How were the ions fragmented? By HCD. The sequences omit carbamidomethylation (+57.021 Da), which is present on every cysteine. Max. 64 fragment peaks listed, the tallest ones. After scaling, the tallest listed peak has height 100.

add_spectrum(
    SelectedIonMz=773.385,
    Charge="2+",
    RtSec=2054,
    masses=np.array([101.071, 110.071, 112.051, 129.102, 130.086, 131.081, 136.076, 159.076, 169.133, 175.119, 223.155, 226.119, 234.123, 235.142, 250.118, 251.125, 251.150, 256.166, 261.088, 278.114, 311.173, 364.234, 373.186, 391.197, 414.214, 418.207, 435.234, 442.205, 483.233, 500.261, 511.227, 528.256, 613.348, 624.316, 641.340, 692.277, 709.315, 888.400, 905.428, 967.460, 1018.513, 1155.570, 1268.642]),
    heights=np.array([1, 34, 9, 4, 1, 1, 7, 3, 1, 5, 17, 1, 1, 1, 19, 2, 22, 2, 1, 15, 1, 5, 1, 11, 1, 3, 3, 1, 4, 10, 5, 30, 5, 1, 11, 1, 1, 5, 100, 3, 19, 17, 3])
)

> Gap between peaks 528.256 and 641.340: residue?
The two peaks differ by 113.084; this matches leucine or isoleucine (L/I), residue mass 113.084.

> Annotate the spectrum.
ion	m/z
y1 +R	175.119
y3 +PY	435.234
y5 +NC	709.315
y7 +PV	905.428
y8 +I	1018.513
y9 +H	1155.570
b2 +NY	278.114
b3 +L	391.197
b4 +H	528.256
b5 +I	641.340
y3-NH3	418.207
y5-NH3	692.277
y7-NH3	888.400
b2-NH3	261.088
b3-H2O	373.186
b4-NH3	511.227
b5-NH3	624.316
a2	250.118
a4	500.261
a5	613.348
LH-CO internal	223.155
LH internal	251.150
PVN internal	311.173
LHI internal	364.234
YLH internal	414.214
imm(H)	110.071
imm(Y)	136.076

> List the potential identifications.
NYLHIPVNCPYR
Probability correct: 99%

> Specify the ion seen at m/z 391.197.
At m/z 391.197 the ion is b3, which denotes the first 3 residues (NYL), charge 1+.

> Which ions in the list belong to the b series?
b2, b3, b4 and b5.